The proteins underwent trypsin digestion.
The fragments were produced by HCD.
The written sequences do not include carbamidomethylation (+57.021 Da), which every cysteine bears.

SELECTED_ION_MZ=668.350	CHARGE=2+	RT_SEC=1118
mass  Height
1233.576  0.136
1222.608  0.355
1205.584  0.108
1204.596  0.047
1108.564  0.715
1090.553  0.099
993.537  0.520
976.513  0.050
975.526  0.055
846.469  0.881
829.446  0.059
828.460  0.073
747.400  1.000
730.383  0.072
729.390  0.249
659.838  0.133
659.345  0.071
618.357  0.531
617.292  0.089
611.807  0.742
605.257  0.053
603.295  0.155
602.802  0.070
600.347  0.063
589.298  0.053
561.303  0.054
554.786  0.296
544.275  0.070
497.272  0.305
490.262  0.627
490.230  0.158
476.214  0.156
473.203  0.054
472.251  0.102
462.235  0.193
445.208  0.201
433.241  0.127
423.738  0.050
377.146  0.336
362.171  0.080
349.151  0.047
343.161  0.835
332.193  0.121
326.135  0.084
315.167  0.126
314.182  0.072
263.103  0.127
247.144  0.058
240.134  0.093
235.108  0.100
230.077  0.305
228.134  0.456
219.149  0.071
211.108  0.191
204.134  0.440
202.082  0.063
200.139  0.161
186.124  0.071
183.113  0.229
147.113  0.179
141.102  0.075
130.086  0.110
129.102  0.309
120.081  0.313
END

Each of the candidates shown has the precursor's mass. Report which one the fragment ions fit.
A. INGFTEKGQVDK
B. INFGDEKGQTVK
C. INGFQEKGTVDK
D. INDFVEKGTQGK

Answer D: INDFVEKGTQGK.

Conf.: 99%
Peak annotations:
  120.081 imm. F
  129.102 y1-H2O+
  130.086 y1-NH3+
  147.113 y1+
  186.124 y2-H2O+
  200.139 a2+
  202.082 internal-ND-CO
  204.134 y2+
  211.108 b2-NH3+
  219.149 internal-FV-CO
  228.134 b2+
  230.077 internal-ND
  235.108 internal-DF-CO
  247.144 internal-FV
  263.103 internal-DF
  314.182 y3-H2O+
  315.167 a3+
  326.135 b3-NH3+
  332.193 y3+
  343.161 b3+
  362.171 internal-DFV
  377.146 internal-NDF
  423.738 y8++
  433.241 y4+
  462.235 a4+
  472.251 y5-H2O+
  473.203 b4-NH3+
  476.214 internal-NDFV
  490.230 b4+
  490.262 y5+
  497.272 y9++
  554.786 y10++
  561.303 a5+
  589.298 b5+
  600.347 y6-H2O+
  602.802 y11-H2O++
  603.295 y11-NH3++
  611.807 y11++
  618.357 y6+
  659.345 precursor-H2O++
  659.838 precursor-NH3++
  729.390 y7-H2O+
  747.400 y7+
  828.460 y8-H2O+
  829.446 y8-NH3+
  846.469 y8+
  975.526 y9-H2O+
  976.513 y9-NH3+
  993.537 y9+
  1090.553 y10-H2O+
  1108.564 y10+
  1204.596 y11-H2O+
  1205.584 y11-NH3+
  1222.608 y11+